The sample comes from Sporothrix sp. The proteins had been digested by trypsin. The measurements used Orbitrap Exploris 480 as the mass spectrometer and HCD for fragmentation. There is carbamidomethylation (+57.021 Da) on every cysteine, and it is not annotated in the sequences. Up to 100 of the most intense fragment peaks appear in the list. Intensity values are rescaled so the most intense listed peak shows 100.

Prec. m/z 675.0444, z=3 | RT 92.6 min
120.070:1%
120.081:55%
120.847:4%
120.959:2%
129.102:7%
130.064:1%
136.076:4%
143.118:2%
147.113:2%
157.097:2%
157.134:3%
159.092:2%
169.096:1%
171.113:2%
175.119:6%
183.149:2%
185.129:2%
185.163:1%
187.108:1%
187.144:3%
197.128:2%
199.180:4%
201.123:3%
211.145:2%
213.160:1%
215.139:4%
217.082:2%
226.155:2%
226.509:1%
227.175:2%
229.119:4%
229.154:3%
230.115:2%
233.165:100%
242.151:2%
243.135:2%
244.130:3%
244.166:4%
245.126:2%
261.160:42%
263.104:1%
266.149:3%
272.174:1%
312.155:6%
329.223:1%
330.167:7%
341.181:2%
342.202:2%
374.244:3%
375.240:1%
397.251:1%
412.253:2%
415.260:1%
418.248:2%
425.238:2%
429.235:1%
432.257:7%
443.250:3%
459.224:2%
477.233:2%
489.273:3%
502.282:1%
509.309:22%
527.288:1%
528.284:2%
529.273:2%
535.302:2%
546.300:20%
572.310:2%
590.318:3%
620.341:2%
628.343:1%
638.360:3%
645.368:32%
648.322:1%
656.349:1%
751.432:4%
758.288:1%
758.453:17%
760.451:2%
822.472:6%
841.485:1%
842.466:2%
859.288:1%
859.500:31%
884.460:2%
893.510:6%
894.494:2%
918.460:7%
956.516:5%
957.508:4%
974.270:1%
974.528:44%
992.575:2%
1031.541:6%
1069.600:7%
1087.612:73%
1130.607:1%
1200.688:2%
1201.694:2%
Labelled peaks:
  120.081 imm(F)
  509.309 y5
  129.102 y1-H2O
  918.460 b8
  822.472 y8
  1031.541 b9
  893.510 y9
  244.166 y2
  751.432 y7
  638.360 y6
  620.341 y6-H2O
  992.575 y10
  147.113 y1
  412.253 y4
  226.155 y2-H2O
  1130.607 b10
  628.343 b12-NH3++
  329.223 a3
Putative IDs: {"LKDVFDEAIVAALEPPAPK": 0.98}
Modifications: none
Calculated monoisotopic mass: 2022.1037 Da
Explained intensity: 20%
Neutral mass: 2022.111 Da